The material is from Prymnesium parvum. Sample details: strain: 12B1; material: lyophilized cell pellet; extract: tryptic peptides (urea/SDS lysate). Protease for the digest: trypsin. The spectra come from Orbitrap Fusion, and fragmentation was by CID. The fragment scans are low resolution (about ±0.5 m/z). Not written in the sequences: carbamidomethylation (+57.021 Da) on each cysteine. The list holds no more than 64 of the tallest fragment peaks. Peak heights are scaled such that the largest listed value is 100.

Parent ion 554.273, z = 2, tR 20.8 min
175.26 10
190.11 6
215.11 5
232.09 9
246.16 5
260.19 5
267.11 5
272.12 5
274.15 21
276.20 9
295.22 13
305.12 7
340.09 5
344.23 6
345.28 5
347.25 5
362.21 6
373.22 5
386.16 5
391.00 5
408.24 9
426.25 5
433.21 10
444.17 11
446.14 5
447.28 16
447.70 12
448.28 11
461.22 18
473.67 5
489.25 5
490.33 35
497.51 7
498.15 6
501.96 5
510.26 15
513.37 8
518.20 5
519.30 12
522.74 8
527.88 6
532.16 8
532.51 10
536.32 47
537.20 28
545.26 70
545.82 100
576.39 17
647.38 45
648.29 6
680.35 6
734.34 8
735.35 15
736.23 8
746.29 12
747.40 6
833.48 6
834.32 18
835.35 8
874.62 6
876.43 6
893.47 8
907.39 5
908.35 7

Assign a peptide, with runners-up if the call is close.
LTM(ox)VAQTDGR
Confidence: secure

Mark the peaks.
parent-18(2+) = 545.26, y6 = 647.38, b4 = 461.22, y5 = 576.39, y8(2+) = 447.28, y7 = 746.29, b5 = 532.51, y1 = 175.26, a4 = 433.21, y2 = 232.09, y8 = 893.47, y7 M+1 = 747.40, b3 = 362.21, y6 M+1 = 648.29, b3-18 = 344.23, y3 = 347.25

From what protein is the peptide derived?
Cyclic nucleotide-binding domain-containing protein (AB1Y20_019843, A0AB34JVM0), residues 900 to 909.

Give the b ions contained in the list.
b3, b4 and b5.

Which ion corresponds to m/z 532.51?
m/z 532.51 is assigned as b5, that is, the first 5 residues (LTMVA), charge 1+.